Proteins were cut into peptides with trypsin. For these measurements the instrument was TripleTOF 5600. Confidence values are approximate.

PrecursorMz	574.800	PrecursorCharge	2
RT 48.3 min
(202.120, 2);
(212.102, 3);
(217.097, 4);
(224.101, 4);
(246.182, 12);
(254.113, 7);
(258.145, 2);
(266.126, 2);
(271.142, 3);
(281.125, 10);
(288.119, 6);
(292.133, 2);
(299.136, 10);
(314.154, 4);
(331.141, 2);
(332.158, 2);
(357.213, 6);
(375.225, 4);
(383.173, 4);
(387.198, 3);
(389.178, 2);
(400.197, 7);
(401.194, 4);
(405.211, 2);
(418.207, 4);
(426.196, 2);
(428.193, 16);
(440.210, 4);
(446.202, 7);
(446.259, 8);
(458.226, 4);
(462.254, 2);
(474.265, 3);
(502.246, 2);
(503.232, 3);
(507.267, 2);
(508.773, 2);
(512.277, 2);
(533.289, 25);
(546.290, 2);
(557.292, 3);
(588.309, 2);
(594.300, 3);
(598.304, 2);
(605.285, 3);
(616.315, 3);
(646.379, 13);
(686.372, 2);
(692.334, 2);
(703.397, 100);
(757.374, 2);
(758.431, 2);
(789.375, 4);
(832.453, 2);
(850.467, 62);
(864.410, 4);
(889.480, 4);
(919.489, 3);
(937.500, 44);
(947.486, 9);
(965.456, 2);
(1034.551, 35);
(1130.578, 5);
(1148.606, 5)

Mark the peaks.
b3 212.102 | y2 246.182 | int. GLS 258.145 | a4 271.142 | b4-H2O 281.125 | int. SAE 288.119 | b4 299.136 | int. PSF 332.158 | y3-H2O 357.213 | y3 375.225 | int. SFGL 405.211 | a5 418.207 | b5-H2O 428.193 | b5 446.202 | y4 446.259 | b6 503.232 | y10-H2O^2 508.773 | y5 533.289 | y11^2 546.290 | b7-H2O 598.304 | b7 616.315 | y6 646.379 | y7-NH3 686.372 | y7 703.397 | y8-H2O 832.453 | y8 850.467 | y9-H2O 919.489 | y9 937.500 | y10 1034.551

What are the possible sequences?
GGPSFGLSAEVK
Match confidence: firm
Probable second peptide in the scan: HQLQSYTC[+57.0215]EIDSLK [z=3] - b2 266.126 | y4 462.254 | b4 507.267 | b5 594.300 | y7 864.410 | y8 965.456